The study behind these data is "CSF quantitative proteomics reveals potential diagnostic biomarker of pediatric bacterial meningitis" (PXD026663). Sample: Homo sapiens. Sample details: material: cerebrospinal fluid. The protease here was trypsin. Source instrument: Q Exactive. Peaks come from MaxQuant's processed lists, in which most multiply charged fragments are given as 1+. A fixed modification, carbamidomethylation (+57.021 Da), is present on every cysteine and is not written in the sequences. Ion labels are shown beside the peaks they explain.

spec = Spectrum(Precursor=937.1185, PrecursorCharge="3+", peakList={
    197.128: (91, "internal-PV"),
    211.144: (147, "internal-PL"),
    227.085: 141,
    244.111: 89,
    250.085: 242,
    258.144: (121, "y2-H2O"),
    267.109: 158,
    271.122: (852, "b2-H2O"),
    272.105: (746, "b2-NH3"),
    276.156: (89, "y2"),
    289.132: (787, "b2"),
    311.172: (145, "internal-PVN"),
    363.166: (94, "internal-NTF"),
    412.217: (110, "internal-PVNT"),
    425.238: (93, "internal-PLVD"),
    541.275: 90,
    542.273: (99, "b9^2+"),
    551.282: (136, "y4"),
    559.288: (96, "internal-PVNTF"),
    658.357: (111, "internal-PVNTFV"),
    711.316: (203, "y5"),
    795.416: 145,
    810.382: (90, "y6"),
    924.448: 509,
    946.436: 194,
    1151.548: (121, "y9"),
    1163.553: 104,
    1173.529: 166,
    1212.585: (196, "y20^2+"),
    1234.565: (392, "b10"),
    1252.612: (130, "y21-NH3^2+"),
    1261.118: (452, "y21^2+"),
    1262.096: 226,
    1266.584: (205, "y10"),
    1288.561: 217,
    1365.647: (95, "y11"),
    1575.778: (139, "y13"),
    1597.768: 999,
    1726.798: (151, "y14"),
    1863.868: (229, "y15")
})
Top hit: CKPVNTFVHEPLVDVQNVCFQEK with a sodium ion in place of a proton (+21.982 Da); the site is not settled (confidence 0.90)
Taxon: Homo sapiens; Measured neutral mass: 2808.334 Da